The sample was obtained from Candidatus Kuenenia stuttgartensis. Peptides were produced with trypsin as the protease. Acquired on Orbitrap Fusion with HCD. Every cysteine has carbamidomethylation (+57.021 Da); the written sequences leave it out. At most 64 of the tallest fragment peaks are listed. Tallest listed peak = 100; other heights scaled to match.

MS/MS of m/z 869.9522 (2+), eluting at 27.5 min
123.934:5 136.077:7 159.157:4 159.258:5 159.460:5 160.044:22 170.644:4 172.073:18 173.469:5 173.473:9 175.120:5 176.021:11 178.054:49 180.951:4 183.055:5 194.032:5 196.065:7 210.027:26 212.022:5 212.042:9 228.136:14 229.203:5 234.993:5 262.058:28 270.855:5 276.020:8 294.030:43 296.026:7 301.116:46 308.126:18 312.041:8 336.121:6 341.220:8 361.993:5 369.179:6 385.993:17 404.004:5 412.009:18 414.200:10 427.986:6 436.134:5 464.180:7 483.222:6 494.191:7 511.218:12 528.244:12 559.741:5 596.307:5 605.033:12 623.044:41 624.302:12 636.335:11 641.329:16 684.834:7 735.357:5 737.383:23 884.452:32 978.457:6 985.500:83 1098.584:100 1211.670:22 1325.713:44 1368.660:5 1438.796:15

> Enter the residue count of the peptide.
Its length is 16 residues.

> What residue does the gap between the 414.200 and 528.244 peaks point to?
The two peaks differ by 114.044; this matches asparagine (N), residue mass 114.043.

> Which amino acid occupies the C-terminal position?
Residue: arginine (R).

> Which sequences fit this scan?
NGEINIITFTSSSTVR
Estimated confidence: 0.99
Other possibilities: none close

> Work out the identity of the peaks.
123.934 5 ?
136.077 7 ?
159.157 4 ?
159.258 5 ?
159.460 5 ?
160.044 22 ?
170.644 4 ?
172.073 18 b2
173.469 5 ?
173.473 9 ?
175.120 5 y1
176.021 11 ?
178.054 49 ?
180.951 4 ?
183.055 5 ?
194.032 5 ?
196.065 7 ?
210.027 26 ?
212.022 5 ?
212.042 9 ?
228.136 14 internal IN
229.203 5 ?
234.993 5 ?
262.058 28 ?
270.855 5 ?
276.020 8 ?
294.030 43 ?
296.026 7 ?
301.116 46 b3
308.126 18 ?
312.041 8 ?
336.121 6 ?
341.220 8 internal INI
361.993 5 ?
369.179 6 ?
385.993 17 ?
404.004 5 ?
412.009 18 ?
414.200 10 b4
427.986 6 ?
436.134 5 ?
464.180 7 ?
483.222 6 ?
494.191 7 ?
511.218 12 b5-NH3
528.244 12 b5
559.741 5 ?
596.307 5 ?
605.033 12 ?
623.044 41 ?
624.302 12 b6-NH3
636.335 11 y6
641.329 16 b6
684.834 7 ?
735.357 5 ?
737.383 23 y7
884.452 32 y8
978.457 6 ?
985.500 83 y9
1098.584 100 y10
1211.670 22 y11
1325.713 44 y12
1368.660 5 ?
1438.796 15 y13